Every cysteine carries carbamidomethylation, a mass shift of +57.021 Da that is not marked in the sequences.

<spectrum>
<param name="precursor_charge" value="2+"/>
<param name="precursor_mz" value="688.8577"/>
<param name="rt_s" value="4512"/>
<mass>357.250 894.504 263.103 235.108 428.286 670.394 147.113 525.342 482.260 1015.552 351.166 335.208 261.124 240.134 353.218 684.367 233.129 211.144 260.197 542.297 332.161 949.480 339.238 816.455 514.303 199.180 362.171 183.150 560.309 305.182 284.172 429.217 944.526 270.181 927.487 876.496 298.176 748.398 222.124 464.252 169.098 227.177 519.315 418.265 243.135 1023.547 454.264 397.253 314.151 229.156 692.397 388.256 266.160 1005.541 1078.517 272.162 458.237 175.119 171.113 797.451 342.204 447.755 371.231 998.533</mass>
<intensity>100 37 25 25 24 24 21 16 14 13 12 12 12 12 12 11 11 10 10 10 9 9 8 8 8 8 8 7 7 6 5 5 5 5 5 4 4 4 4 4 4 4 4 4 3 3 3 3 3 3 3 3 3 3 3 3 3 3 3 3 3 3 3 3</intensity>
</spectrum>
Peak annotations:
147.113: y1
260.197: y2
388.256: y3
816.455: y7
1015.552: y9
263.103: b2
362.171: b3
371.231: y3-NH3
927.487: y8-NH3
464.252: y8-NH3 2+
998.533: y9-NH3
235.108: a2
Top hit: DFVAQNNTVQIK
Estimated probability: 90%
Runners-up: -
Modified residues: none
Chemical formula: C60H97N17O20
Calculated mass: 1375.7096 Da
Mass error: -6.3 ppm
Matched intensity: 21%
Source protein: Protein VAC14 homolog (Vac14, Q80W92)
Residues: 39-50
Taxon: Rattus norvegicus
Residues whose order the peaks leave open: D1-F2, A4-Q5, N6-V9

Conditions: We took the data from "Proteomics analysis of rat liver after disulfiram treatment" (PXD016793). The biological source of the sample is Rattus norvegicus. The sample: strain: Sprague-Dawley; material: liver; treatment: none (standard diet alone); dose: 0 mg/kg body weight; medium: standard diet; time: 12 weeks. Protease: trypsin. Acquisition details: instrument Q Exactive, fragmentation HCD.